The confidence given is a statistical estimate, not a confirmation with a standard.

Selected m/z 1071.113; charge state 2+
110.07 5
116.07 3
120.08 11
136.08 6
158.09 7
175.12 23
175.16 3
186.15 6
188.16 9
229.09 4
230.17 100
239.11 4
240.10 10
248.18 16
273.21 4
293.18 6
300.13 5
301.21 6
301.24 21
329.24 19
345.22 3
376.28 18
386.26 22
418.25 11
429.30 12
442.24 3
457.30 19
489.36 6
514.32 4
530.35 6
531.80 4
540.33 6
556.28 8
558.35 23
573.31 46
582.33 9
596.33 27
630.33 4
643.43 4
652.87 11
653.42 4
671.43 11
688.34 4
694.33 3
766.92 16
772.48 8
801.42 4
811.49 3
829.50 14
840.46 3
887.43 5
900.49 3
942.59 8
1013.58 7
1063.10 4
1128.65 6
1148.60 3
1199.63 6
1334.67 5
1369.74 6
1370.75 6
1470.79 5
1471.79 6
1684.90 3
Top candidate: (tmt)-VGATLTGIGELVLDNNAVR 99%
Mods: a TMT 6/10/11-plex tag on the N-terminus
Protein: Mitochondrial ubiquitin ligase activator of NFKB 1 (Mul1, Q8VCM5)
Species: Mus musculus
Observed mass: 2140.211 Da
Residues whose order the peaks leave open: G9-E10, A17-V18
Identified fragments: 158.09: y1-NH3, 175.12: y1, 229.09: internal NN, 230.17: tag ion, 300.13: internal NNA, 301.24: a1, 329.24: b1, 345.22: y3, 386.26: b2, 429.30: a3, 442.24: y4-NH3, 457.30: b3, 530.35: a4, 540.33: b4-H2O, 556.28: y5-NH3, 558.35: b4, 573.31: y5, 643.43: a5, 653.42: b5-H2O, 671.43: b5, 688.34: y6, 772.48: b6, 801.42: y7, 811.49: b7-H2O, 829.50: b7, 900.49: y8, 942.59: b8, 1013.58: y9, 1128.65: b10, 1199.63: y11, 1369.74: y13, 1370.75: y13 M+1, 1470.79: y14, 1471.79: y14 M+1

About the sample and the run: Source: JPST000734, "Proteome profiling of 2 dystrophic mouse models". Derived from Mus musculus. Sample details: strain: C57BL/6 background; material: tibialis anterior muscle; health: mixed: healthy and Duchenne muscular dystrophy models; multiplexed genotypes: wild type, mdx, mdx52 (3 mice each); fraction: IEF fraction 36. Proteins were digested with trypsin. Fragmentation: HCD; instrument: Q Exactive.